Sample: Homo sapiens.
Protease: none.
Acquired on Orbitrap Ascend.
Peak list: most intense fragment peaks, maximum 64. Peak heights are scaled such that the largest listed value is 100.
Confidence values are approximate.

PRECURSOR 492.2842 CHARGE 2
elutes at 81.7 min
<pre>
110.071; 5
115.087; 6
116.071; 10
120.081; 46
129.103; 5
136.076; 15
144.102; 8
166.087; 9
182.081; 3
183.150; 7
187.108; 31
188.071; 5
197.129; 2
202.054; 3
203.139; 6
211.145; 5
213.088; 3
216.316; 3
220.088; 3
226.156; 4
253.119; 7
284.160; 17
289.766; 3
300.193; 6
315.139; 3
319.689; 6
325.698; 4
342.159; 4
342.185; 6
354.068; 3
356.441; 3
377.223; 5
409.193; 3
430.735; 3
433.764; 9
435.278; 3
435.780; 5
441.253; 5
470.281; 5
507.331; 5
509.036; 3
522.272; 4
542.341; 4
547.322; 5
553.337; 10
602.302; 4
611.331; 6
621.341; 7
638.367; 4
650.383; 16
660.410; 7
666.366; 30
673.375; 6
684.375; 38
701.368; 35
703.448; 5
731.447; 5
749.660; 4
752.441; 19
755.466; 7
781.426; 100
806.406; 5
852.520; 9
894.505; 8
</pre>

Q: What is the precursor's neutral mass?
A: Using (m/z − 1.00728) × 2, the mass is 982.554 Da.

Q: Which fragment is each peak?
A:
mz,ion
203.139,y2
300.193,y3
470.281,b4
553.337,internal-PKIVD
650.383,internal-PKIVDP
666.366,b6-H2O
684.375,b6
755.466,y7
781.426,b7
852.520,y8
894.505,b8

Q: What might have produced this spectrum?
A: MPKIVDPLA (0.99)

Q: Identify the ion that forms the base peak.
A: Ion: b7. m/z: 781.426. Corresponds to the first 7 residues (MPKIVDP), charge 1+.

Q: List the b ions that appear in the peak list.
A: b4, b6, b7 and b8.

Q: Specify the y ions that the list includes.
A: y2, y3, y7 and y8.